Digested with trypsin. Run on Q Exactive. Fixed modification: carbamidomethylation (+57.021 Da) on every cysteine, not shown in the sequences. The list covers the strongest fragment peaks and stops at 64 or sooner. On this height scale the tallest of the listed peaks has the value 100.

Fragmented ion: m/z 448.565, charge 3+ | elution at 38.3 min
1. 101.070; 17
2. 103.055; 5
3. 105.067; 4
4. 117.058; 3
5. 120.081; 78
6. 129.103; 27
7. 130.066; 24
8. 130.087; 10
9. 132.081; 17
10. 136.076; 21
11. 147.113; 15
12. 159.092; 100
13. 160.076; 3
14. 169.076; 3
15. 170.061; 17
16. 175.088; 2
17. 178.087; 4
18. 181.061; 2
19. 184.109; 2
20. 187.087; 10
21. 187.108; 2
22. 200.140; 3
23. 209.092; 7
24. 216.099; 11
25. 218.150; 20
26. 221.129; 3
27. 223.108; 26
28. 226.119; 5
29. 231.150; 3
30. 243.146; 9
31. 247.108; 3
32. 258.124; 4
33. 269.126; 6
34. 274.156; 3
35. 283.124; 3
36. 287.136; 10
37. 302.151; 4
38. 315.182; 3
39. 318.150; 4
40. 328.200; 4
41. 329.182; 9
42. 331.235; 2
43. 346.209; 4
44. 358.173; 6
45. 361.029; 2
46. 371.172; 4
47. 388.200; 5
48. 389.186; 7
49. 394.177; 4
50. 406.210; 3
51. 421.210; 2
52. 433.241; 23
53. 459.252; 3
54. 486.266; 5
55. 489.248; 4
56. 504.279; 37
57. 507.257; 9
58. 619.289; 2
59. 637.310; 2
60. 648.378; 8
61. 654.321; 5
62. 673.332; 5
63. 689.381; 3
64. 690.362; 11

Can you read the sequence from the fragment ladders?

The precursor is at m/z 448.565, its charge is 3+, and its neutral mass is 1342.673 Da.

The y series goes from the C-terminus, and its starting value is water plus a proton (19.018):
y1 147.113: +128.095 = K
y2 218.150: +71.037 = A
y3 346.209: +128.059 = Q
y4 433.241: +87.032 = S
y5 504.279: +71.038 = A
y6 690.362: +186.083 = W
Intact peptide (MH+) less the final y ion: 653.32 = residues left unassigned

Here is the b series, read from the N-terminus and starting from a proton (1.007):
b2 243.146: +242.139 = possibly E + L/I, or K + N
b3 406.210: +163.064 = Y
b4 507.257: +101.047 = T
b5 654.321: +147.064 = F

These singly charged ions give only part of the sequence: [242.139]YTFWASQAK.

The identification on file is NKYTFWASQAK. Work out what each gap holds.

Gap 242.139 -> NK (242.138)
Calculated mass 1342.667 Da; observed 1342.673 Da.

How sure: 99%
Ions assigned: {"101.070": "immonium Q", "120.081": "immonium F", "129.103": "y1-H2O+", "130.087": "y1-NH3+", "136.076": "immonium Y", "147.113": "y1+", "159.092": "immonium W", "200.140": "y2-H2O+", "216.099": "int SQ", "218.150": "y2+", "226.119": "b2-NH3+", "243.146": "b2+", "258.124": "int WA", "269.126": "int ASQ-H2O", "287.136": "int ASQ", "328.200": "y3-H2O+", "329.182": "y3-NH3+", "346.209": "y3+", "358.173": "int ASQA", "388.200": "b3-H2O+", "389.186": "b3-NH3+", "406.210": "b3+", "433.241": "y4+", "486.266": "y5-H2O+", "489.248": "b4-H2O+", "504.279": "y5+", "507.257": "b4+", "654.321": "b5+", "673.332": "y6-NH3+", "690.362": "y6+"}